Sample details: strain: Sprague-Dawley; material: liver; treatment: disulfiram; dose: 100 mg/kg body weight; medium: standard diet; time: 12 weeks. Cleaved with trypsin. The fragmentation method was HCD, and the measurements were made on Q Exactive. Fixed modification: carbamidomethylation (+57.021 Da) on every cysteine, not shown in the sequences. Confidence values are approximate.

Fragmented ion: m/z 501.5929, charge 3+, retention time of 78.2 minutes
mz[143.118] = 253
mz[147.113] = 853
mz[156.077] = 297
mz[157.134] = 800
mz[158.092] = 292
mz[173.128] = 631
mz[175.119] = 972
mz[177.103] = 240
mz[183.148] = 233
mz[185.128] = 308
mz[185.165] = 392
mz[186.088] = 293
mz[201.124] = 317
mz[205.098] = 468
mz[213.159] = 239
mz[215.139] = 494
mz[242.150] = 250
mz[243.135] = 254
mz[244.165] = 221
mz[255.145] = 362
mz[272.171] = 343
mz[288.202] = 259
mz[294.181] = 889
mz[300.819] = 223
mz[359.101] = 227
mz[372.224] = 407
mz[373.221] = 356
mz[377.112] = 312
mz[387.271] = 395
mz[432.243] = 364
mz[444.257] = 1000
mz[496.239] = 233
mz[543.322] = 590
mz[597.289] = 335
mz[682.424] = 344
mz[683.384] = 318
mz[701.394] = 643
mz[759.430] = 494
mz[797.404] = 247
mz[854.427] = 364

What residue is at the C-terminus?
Arginine, R.

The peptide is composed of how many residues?
14 residues in total.

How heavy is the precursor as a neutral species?
1501.757 Da. Working: subtract the proton mass 1.00728 from the m/z, then multiply by 3.

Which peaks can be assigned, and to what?
a2: 157.134
y1-NH3: 158.092
y1: 175.119
b2: 185.128
y2-NH3: 255.145
y2: 272.171
internal CSE-H2O: 359.101
y3: 373.221
internal CSE: 377.112
y4: 444.257
y5: 543.322
y7-H2O: 683.384
y7: 701.394

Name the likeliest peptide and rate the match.
ALCSELQGTVATPR, probability 99%

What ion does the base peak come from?
What appears at m/z 444.257 is y4, namely the last 4 residues (ATPR), charge 1+.

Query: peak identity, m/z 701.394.
m/z 701.394 = y7; the last 7 residues (GTVATPR), charge 1+.

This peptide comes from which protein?
Mannose-binding protein C (Mbl2, P08661), residues 149 to 162 (not unique: other genes encoding it, 1).

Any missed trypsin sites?
Missed sites: 0.